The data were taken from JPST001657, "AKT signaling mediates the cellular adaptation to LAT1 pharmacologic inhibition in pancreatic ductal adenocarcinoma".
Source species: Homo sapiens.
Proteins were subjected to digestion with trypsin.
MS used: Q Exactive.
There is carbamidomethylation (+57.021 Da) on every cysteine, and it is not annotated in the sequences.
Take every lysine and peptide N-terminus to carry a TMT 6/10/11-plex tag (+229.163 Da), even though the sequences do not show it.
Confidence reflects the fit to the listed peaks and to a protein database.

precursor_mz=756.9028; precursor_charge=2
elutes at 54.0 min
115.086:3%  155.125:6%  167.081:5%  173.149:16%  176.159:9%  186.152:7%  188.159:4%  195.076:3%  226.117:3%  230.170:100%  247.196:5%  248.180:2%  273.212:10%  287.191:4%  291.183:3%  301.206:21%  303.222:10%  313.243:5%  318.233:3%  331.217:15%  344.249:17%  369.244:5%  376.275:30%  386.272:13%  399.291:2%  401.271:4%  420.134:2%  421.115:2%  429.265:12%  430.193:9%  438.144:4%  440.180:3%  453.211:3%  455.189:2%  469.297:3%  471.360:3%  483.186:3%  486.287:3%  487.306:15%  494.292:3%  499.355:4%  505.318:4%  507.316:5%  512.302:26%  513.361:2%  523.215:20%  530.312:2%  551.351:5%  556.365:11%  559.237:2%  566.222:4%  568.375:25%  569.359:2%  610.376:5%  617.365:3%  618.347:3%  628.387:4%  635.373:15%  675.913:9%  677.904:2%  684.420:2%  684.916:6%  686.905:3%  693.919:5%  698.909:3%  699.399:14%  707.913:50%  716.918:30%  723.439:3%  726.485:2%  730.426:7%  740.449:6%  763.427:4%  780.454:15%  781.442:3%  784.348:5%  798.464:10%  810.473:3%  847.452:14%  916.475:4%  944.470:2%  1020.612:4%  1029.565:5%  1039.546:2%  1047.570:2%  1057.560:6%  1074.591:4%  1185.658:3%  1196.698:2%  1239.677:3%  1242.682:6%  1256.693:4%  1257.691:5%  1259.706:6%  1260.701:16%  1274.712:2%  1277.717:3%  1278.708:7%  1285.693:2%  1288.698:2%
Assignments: 376.275 [y1] | 507.316 [y2] | 635.373 [y3] | 847.452 [y5] | 386.272 [b1] | 499.355 [b2] | 617.365 [y3-18] | 618.347 [y3-17] | 916.475 [y6-98] | 1029.565 [y7-98] | 568.375 [b3-98] | 780.454 [b5-98] | 1039.546 [b7-98] | 471.360 [a2] | 707.913 [precursor-98^2] | 230.170 [tag ion]
Peptide candidates:
1) RLS[+79.9663]PDQMK, 99%
Modified residues: phosphorylation on S3
Formula: C56[13C]8H112N15[15N]2O20PS
Matched intensity: 36%
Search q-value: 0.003
Measured neutral mass: 1511.791 Da
Stretches of unproven order: P4-D5